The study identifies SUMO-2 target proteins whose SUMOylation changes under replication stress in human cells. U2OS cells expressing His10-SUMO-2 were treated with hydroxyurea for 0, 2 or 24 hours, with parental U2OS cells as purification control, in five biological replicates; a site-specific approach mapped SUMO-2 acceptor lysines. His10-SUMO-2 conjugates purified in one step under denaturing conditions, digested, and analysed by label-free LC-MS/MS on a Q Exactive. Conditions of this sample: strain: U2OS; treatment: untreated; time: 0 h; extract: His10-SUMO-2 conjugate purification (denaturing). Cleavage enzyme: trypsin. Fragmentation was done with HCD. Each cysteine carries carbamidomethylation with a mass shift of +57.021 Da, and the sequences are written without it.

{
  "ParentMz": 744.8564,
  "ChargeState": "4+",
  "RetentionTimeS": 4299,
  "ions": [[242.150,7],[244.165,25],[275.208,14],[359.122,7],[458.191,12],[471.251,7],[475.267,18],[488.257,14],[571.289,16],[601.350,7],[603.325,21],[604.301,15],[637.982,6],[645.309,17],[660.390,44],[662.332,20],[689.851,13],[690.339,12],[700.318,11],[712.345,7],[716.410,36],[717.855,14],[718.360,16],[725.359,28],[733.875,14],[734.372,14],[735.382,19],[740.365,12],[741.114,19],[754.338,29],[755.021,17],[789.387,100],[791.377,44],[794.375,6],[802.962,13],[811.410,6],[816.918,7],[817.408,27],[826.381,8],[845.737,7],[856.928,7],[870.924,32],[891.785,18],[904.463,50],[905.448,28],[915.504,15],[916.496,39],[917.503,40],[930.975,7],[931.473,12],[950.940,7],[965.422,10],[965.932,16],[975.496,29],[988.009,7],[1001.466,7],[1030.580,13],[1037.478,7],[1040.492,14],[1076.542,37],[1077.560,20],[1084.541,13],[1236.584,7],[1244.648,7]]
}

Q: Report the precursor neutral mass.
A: 2975.396 Da, obtained as 4 × (m/z − 1.00728).

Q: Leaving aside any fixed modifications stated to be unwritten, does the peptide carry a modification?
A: Yes. Modification(s): cyclisation to pyroglutamate on the N-terminus.

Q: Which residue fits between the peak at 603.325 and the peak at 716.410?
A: With a residue mass of 113.084, leucine or isoleucine (L/I) matches the gap of 113.085.

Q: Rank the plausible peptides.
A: [Gln->pyro-Glu]-QLLHQLPPHDSEAQYCTALEEEEKK - confident

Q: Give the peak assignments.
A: y(2) at 275.208 | y(5) at 662.332 | y(6) at 791.377 | y(7) at 904.463 | y(8) at 975.496 | y(8)++ at 488.257 | y(9) at 1076.542 | y(10) at 1236.584 | y(11)++ at 700.318 | y(16)++ at 965.422 | y(19)+++ at 754.338 | b(4) at 475.267 | b(5) at 603.325 | b(6) at 716.410 | b(12)++ at 689.851 | b(13)++ at 725.359 | b(14)++ at 789.387 | b(15)++ at 870.924 | b(16)++ at 950.940 | b(17)++ at 1001.466 | y(5)-NH3 at 645.309 | parent-H2O++++ at 740.365 | int QL at 242.150 | y(16)++ isotope at 965.932

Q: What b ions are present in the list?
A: b4, b5, b6, b12, b13, b14, b15, b16 and b17.

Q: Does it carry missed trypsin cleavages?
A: No cut occurred after K24, so the count is 1.